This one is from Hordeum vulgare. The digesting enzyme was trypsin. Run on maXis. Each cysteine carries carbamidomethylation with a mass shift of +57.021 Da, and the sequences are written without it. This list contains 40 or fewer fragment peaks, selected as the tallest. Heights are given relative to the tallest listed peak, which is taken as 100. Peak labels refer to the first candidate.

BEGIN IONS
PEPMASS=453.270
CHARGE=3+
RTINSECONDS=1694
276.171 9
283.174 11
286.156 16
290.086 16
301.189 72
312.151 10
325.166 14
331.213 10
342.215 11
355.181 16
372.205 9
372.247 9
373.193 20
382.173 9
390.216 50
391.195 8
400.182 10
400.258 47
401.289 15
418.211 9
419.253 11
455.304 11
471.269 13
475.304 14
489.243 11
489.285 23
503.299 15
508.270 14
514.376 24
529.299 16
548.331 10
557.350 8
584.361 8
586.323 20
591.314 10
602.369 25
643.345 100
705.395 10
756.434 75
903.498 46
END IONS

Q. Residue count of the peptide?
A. It has 13 residues.

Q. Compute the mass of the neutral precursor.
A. 1356.788 Da. Working: subtract the proton mass 1.00728 from the m/z, then multiply by 3.

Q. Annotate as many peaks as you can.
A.
276.17,internal KF
301.19,y3
342.22,internal VNK
390.22,internal NKF
400.26,y4
455.30,b4
489.29,internal VNKF
503.30,internal NKFL
529.30,y5
584.36,b5-18
586.32,y6
602.37,b5
643.35,y7
756.43,y8
903.50,y9

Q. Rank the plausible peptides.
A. IVNKFLGGEVGPK (99%)

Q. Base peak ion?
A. At m/z 643.345: y7, corresponding to the last 7 residues (GGEVGPK), charge 1+.